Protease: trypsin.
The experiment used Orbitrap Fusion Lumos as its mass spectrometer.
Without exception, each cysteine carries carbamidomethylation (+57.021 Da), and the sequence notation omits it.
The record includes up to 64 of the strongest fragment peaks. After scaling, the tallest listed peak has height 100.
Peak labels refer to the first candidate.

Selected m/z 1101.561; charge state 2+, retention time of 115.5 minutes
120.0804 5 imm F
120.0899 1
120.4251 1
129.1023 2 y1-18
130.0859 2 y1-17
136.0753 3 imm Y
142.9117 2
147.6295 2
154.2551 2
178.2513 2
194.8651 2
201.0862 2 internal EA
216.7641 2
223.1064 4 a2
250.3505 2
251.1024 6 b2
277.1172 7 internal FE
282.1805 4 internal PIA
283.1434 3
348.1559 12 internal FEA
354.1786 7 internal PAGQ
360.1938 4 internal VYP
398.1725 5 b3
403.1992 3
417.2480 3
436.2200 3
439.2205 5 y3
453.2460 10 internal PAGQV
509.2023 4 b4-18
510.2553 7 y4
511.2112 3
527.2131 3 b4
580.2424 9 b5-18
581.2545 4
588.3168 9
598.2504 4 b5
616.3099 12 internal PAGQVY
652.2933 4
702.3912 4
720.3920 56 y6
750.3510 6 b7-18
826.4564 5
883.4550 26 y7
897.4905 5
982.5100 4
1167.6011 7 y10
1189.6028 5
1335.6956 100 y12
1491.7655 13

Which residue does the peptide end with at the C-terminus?
K, lysine.

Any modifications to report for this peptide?
Negative.

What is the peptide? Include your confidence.
#1 SYFEALGVPAGQVYPIAYEK - confident